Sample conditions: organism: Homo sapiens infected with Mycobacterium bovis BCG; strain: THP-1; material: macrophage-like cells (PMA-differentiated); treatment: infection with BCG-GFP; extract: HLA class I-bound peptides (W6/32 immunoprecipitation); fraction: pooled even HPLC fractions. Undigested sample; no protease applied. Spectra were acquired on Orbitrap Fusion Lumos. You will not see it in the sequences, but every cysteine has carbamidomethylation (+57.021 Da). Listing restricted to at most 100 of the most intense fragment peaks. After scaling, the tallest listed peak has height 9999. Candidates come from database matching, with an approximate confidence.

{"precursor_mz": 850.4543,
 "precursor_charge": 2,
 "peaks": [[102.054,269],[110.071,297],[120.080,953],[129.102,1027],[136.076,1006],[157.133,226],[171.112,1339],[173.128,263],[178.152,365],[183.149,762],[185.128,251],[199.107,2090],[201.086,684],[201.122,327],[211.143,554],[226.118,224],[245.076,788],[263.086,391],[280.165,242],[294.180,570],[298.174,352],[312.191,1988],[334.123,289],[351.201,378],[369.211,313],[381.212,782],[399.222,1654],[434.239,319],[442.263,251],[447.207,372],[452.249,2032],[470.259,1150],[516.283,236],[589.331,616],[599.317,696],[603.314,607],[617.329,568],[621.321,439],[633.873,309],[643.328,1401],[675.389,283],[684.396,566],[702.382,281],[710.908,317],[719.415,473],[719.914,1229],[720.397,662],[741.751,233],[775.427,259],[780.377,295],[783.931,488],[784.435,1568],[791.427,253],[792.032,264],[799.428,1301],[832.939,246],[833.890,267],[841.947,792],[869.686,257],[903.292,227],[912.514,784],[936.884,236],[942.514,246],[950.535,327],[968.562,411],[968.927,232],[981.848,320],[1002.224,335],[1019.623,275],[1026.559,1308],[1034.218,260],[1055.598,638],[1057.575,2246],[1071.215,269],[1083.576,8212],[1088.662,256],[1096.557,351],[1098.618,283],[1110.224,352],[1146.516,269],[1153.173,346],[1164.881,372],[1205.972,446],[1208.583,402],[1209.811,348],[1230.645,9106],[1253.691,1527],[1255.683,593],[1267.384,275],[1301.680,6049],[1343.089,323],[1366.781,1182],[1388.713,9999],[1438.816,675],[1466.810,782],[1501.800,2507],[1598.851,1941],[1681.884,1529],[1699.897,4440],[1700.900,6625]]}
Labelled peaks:
y2 263.086
y3 334.123
y4 447.207
y6 643.328
y7 799.428
y8 912.514
y9 1026.559
y10 1083.576
y11 1230.645
y12 1301.680
y13 1388.713
y14 1501.800
y15 1598.851
b2 199.107
b3 312.191
b4 399.222
b5 470.259
b6 617.329
b10 1057.575
b12 1253.691
b13 1366.781
b14++ 719.415
b15++ 783.931
y2-H2O 245.076
b3-H2O 294.180
b4-H2O 381.212
b5-H2O 452.249
b6-H2O 599.317
b15-NH3++ 775.427
a2 171.112
a5 442.263
a6 589.331
prec 1699.897
LA-CO internal 157.133
LS-CO internal 173.128
PL-CO internal 183.149
LA internal 185.128
AE internal 201.086
LS internal 201.122
PL internal 211.143
PLS-H2O internal 280.165
PLS internal 298.174
PLSA internal 369.211
PLSAF internal 516.283
E immonium 102.054
F immonium 120.080
prec 13C 1700.900
Possible identities:
- TPLSAFGNLRPVLAED (confidence 99%)
Molecular formula: C76H122N20O24; Calculated monoisotopic mass: 1698.8941 Da; Intensity explained: 77%; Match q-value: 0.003; Protein match: Integrin alpha-M (ITGAM, P11215); Precursor neutral mass: 1698.894 Da; Order not fixed by the main ion series: P11-V12